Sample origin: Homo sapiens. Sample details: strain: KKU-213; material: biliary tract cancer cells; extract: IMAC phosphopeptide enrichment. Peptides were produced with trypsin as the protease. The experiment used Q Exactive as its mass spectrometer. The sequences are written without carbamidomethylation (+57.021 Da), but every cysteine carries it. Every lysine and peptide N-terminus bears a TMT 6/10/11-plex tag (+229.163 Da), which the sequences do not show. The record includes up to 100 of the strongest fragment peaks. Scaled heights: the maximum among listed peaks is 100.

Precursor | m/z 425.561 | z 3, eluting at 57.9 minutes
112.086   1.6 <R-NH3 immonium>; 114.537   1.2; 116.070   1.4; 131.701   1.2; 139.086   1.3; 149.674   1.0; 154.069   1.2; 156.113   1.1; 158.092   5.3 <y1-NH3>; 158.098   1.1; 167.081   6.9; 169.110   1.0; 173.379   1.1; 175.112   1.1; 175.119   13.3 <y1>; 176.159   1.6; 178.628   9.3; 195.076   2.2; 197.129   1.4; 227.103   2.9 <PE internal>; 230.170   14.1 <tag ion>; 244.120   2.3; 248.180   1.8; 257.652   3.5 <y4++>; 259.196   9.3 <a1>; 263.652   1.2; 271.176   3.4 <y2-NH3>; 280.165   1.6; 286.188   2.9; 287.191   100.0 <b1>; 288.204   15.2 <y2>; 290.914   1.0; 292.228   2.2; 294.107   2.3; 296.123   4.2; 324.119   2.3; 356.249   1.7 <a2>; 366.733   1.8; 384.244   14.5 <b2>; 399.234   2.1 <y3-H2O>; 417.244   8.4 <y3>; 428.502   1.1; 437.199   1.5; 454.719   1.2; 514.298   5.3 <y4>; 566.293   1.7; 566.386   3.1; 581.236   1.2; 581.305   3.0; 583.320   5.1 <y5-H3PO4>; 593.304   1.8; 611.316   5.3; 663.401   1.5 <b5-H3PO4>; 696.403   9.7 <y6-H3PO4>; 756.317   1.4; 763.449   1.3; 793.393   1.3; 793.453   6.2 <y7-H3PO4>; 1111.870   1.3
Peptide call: GPPLS[Phospho]PEIR, 99%
PTMs: phosphorylation on S5 | Chemical formula: C51[13C]4H93N13[15N]O18P | Monoisotopic mass: 1273.6634 Da | Bonds covered: 6 of 8 | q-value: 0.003 | Protein match: Chromosome alignment-maintaining phosphoprotein 1 (CHAMP1, Q96JM3) | Protein positions: 423-431 | Taxon: Homo sapiens | Measured neutral mass: 1273.661 Da | Order taken from the database: P3-S5